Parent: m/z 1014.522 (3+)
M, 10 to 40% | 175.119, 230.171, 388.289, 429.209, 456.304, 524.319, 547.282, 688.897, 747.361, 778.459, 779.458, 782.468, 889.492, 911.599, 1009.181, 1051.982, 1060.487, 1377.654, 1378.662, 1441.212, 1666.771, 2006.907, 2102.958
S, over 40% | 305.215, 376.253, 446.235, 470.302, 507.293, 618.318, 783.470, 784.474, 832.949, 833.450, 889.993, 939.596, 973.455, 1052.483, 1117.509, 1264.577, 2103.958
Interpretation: [TMTpro]-AMK[TMTpro]PPGGESSNLFGSPEEATPSSR, probability 0.99
Calculated monoisotopic mass: 3040.5421 Da; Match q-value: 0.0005; Protein: Jupiter microtubule associated homolog 2 (JPT2, Q9H910); Residues: 16-39; Organism: Homo sapiens; Precursor neutral mass: 3040.544 Da; Stretches of unproven order: P4-E8, S9-N11, P16-E17, P21-S23
Fragment annotation: y1 175.119, cleaved tag 305.215, b1 376.253, y4-NH3 429.209, y4 446.235, b3++ 470.302, b2 507.293, y5 547.282, y6 618.318, b8++ 688.897, y7 747.361, b11++ 832.949, b11++ iso1 833.450, b12++ 889.492, b12++ iso1 889.993, a3 911.599, b3 939.596, y9 973.455, y21++ 1051.982, y21++ iso1 1052.483, y10 1060.487, y11 1117.509, y12 1264.577, y13 1377.654, y13 iso1 1378.662, y21 2102.958

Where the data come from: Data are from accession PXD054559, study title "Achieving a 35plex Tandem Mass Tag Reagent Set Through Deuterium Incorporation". The sample under study is from Homo sapiens. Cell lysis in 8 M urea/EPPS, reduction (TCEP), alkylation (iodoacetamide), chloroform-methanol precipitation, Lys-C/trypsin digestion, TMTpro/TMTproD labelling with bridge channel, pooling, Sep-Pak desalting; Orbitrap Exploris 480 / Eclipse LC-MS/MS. Conditions of this sample: material: cells. Digestion protease: trypsin. Precursor fragmentation: HCD.